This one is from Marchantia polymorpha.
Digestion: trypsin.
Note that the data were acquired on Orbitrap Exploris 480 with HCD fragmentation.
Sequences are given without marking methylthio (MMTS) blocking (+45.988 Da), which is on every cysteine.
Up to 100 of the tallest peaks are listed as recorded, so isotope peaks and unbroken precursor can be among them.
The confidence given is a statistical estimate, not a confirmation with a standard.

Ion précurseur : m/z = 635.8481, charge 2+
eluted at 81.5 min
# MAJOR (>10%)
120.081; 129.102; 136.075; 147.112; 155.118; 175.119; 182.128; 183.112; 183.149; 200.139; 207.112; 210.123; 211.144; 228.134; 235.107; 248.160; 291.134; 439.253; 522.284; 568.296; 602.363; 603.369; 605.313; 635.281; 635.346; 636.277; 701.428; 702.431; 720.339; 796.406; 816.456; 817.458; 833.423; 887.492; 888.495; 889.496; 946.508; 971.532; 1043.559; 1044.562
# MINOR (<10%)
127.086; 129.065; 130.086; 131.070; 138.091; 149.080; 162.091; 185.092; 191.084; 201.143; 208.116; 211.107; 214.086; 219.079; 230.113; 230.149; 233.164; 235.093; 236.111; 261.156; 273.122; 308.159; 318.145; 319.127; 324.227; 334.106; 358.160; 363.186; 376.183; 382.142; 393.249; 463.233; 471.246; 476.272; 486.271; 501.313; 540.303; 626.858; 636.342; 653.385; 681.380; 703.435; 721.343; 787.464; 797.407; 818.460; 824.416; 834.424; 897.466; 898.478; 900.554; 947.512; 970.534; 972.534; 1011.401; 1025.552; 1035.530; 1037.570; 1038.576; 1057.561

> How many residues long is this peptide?
11 residues in total.

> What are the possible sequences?
QVPLIDEIDTK
Est. probability: 0.99

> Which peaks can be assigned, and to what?
y1 = 147.112, y2 = 248.160, y3 = 363.186, y4 = 476.272, y5 = 605.313, y6 = 720.339, y7 = 833.423, y8 = 946.508, y9 = 1043.559, y9(2+) = 522.284, b2 = 228.134, y1-18 = 129.102, y1-17 = 130.086, y2-18 = 230.149, y9-18 = 1025.552, b2-18 = 210.123, b2-17 = 211.107, b3-17 = 308.159, a2 = 200.139, int PLI = 324.227, int IDE = 358.160, int PLID = 439.253, int LIDE = 471.246, int PLIDE = 568.296, int PLIDEI = 681.380, a2+i = 201.143, y6+i = 721.343, y7+i = 834.424, y8+i = 947.512, y9+i = 1044.562

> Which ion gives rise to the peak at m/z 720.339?
The peak at m/z 720.339 comes from y6, that is, the last 6 residues (DEIDTK), charge 1+.

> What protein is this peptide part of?
t-SNARE coiled-coil homology domain-containing protein (AXG93_3137s1130, A0A176W4U5), residues 208 to 218; number of other genes with the same peptide: 1.

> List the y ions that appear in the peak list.
y1, y2, y3, y4, y5, y6, y7, y8 and y9.

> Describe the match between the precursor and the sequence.
Using the theoretical m/z of 635.8481, one obtains an error of 0.0 ppm.